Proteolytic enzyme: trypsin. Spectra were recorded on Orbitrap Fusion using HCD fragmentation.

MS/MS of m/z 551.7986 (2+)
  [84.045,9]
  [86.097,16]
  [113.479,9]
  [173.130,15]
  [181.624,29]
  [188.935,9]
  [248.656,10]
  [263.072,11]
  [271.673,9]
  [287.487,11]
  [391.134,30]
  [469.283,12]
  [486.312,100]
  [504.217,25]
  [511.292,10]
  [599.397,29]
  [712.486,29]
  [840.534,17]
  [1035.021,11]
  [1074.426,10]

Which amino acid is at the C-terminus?
That is arginine (R).

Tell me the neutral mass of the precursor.
It is 1101.583 Da, since (m/z − 1.00728) × 2 gives that value.

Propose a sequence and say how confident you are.
M(+15.99)DQLIPTIR, 0.99

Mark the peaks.
y4 486.312 | y5 +I 599.397 | y6 +L 712.486 | y7 +Q 840.534 | b2 +M(+15.99)D 263.072 | b3 +Q 391.134 | b4 +L 504.217 | y4-17 469.283 | imm. Q-17 84.045 | imm. L/I 86.097

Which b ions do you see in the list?
b2, b3 and b4.

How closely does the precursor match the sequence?
The deviation from the calculated m/z of 551.7999 is -2.3 ppm.

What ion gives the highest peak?
The annotation at m/z 486.312 is y4, which stands for the last 4 residues (PTIR), charge 1+.

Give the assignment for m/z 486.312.
m/z: 486.312 | Ion: y4 | Description: the last 4 residues (PTIR), charge 1+